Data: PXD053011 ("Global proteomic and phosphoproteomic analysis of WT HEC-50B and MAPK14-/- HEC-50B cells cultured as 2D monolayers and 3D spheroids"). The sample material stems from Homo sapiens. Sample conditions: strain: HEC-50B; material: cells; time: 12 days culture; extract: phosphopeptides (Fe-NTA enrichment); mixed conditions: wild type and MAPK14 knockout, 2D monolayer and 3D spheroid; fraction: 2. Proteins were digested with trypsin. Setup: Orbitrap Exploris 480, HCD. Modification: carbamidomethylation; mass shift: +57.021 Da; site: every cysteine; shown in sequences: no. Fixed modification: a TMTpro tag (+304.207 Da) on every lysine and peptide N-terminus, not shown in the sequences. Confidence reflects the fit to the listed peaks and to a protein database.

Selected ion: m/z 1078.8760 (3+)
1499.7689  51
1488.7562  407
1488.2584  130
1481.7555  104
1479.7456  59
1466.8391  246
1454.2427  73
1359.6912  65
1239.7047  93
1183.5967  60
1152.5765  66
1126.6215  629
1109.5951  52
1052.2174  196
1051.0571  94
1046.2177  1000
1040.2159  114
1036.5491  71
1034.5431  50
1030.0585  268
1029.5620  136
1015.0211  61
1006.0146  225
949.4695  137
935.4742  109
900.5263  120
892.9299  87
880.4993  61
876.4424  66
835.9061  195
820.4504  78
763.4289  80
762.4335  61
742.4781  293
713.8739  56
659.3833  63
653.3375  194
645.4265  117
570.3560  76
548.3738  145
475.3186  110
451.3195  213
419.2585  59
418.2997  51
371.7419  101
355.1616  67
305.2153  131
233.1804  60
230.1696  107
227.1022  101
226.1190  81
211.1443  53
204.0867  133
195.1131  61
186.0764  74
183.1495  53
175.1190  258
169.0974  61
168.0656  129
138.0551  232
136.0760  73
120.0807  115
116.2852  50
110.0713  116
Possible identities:
1. NSSGLGFS(ph)FSREDNLIPEQINASIVR - 95%
PTMs: phosphorylation on S8
Formula: C131[13C]7H222N37[15N]2O48P
Theoretical neutral mass: 3233.6043 Da
Precursor error: +0.6 ppm
Share of listed intensity explained: 50%
Cleavages seen: 11 of 25
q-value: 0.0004
Source protein: Tyrosine-protein phosphatase non-receptor type 13 (PTPN13, Q12923)
Observed mass: 3233.606 Da
Assigned peaks:
m/z 1046.2177: prec-H3PO4+++
m/z 1126.6215: y(10)
m/z 175.1190: y(1)
m/z 1466.8391: y(13)
m/z 1006.0146: b(16)-H3PO4++
m/z 835.9061: b(13)-H3PO4++
m/z 949.4695: b(15)-H3PO4++
m/z 1029.5620: y(9)
m/z 305.2153: cleaved tag
m/z 900.5263: y(8)
m/z 120.0807: imm. F
m/z 1481.7555: b(25)-H3PO4++
m/z 227.1022: internal PE
m/z 1051.0571: y(18)++
m/z 1239.7047: y(11)
m/z 892.9299: b(14)-H3PO4++
m/z 763.4289: b(5)
m/z 820.4504: b(6)
m/z 355.1616: internal PEQ
m/z 1359.6912: y(25)-H3PO4++
m/z 659.3833: y(6)
m/z 1183.5967: b(9)-H3PO4
m/z 419.2585: b(1)
m/z 713.8739: b(11)-H3PO4++
m/z 211.1443: internal IP
m/z 183.1495: internal IP-CO
m/z 1109.5951: y(10)-NH3